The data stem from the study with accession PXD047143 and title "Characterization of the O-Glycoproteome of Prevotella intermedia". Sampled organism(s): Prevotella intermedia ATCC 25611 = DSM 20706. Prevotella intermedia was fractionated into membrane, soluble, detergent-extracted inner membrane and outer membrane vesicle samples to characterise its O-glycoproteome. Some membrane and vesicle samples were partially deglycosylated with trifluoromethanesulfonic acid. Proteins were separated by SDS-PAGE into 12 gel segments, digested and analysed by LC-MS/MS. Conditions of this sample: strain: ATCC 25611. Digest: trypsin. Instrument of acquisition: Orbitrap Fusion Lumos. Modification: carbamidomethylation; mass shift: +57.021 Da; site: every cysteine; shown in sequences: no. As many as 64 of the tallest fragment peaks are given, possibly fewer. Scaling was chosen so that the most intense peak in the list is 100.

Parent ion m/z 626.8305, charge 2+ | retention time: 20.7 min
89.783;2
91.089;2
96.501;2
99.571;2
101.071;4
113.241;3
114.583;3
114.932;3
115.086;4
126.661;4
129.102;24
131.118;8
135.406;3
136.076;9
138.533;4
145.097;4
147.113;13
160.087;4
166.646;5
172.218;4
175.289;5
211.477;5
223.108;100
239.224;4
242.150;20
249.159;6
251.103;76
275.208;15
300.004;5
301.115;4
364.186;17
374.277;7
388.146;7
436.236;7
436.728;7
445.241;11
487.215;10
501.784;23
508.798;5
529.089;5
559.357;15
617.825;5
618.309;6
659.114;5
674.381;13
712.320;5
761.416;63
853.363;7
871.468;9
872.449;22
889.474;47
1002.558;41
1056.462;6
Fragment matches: y1 +K (147.113); y2 +K (275.208); y3 +V (374.277); y5 +AN (559.357); y6 +D (674.381); y7 +S (761.416); y8 +Q (889.474); y8++ (445.241); y9 +L (1002.558); y9++ (501.784); b2 +SY (251.103); b3 +L (364.186); y1-H2O (129.102); y8-H2O (871.468); y8-NH3 (872.449); y8-H2O++ (436.236); y8-NH3++ (436.728); a2 (223.108); parent-H2O++ (617.825); internal-LQ (242.150); internal-DAN (301.115); internal-SDAN (388.146); immonium Q (101.071); immonium Y (136.076)
Top candidate: SYLQSDANVKK (prob. 99%)
Modified residues: none; Calculated mass: 1251.6459 Da; Error: +0.4 ppm; Intensity explained: 81%; Cleavages seen: 8 of 10; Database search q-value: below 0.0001; Measured neutral mass: 1251.646 Da; Order taken from the database: S1-Y2, A7-N8